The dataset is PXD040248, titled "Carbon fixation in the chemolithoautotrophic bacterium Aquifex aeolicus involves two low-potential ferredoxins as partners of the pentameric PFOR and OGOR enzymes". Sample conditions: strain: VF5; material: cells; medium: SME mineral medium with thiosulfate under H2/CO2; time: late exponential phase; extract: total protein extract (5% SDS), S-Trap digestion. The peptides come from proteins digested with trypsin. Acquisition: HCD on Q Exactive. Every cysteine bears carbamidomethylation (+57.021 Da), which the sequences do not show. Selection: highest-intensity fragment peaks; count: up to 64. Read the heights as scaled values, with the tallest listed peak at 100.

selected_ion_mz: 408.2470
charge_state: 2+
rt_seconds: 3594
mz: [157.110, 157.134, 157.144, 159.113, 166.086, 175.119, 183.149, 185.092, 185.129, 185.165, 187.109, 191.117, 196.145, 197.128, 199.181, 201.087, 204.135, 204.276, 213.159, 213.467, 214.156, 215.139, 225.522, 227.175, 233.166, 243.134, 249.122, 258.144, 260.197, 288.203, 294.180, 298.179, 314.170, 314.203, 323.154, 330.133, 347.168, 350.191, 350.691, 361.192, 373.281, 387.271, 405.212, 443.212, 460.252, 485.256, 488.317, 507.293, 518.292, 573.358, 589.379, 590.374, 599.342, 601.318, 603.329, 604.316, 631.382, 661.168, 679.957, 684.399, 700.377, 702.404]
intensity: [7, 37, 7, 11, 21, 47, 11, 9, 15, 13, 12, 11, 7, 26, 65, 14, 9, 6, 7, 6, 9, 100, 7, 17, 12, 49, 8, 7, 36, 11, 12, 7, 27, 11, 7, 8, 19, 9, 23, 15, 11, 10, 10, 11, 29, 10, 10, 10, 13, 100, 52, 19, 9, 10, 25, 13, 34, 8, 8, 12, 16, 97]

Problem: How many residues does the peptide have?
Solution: Number of residues: 7.

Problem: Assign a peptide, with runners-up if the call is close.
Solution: LEAELLK
Est. probability: 0.90

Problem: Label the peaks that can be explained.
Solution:
mz,ion
215.14,a2
243.13,b2
260.20,y2
314.17,b3
373.28,y3
443.21,b4
573.36,y5
684.40,y6-18
702.40,y6